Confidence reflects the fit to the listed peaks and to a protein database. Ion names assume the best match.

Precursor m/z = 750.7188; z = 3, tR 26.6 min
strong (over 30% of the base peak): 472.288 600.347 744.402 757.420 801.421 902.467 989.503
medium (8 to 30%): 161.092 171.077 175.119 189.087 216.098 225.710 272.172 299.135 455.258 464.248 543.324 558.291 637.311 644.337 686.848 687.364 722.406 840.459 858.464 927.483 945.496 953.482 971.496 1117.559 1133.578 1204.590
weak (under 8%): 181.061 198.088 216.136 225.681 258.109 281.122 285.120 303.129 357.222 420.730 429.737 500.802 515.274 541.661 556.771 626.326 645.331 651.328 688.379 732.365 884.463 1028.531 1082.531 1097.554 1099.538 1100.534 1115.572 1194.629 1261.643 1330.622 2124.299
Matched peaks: 175.12 is y1 +R, 472.29 is y4 +PTV, 543.32 is y5 +A, 600.35 is y6 +G, 744.40 is y8 +GS, 801.42 is y9 +G, 902.47 is y10 +T, 989.50 is y11 +S, 1117.56 is y12 +Q, 1204.59 is y13 +S, 216.14 is b2 +KS, 644.34 is b7, 757.42 is b8 +L, 858.46 is b9 +T, 429.74 is b9++, 945.50 is b10 +S, 1133.58 is b12 +TS, 1261.64 is b13 +Q, 357.22 is y3-H2O, 455.26 is y4-NH3, 884.46 is y10-H2O, 971.50 is y11-H2O, 1099.54 is y12-H2O, 1100.53 is y12-NH3, 626.33 is b7-H2O, 840.46 is b9-H2O, 420.73 is b9-H2O++, 927.48 is b10-H2O, 464.25 is b10-H2O++, 1028.53 is b11-H2O, 1115.57 is b12-H2O, 558.29 is b12-H2O++, 161.09 is internal TS-CO, 171.08 is internal TS-H2O, 189.09 is internal TS, 198.09 is internal SQ-H2O, 216.10 is internal SQ, 285.12 is internal SQS-H2O, 303.13 is internal SQS
Suggested sequence: KSQGGSVLTSTSQSTGGSGAPTVR (confidence 0.99)
Chemical formula: C90H156N30O37 | Calculated mass: 2249.1248 Da | Precursor mass error: +4.4 ppm | Bonds covered: 15 of 23 | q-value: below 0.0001 | Neutral mass: 2249.135 Da

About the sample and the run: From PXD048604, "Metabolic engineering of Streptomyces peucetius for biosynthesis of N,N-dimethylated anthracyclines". The sample analysed here came from Streptomyces peucetius subsp. caesius. The digest was prepared with trypsin. Precursors were fragmented using HCD; instrument: Q Exactive HF.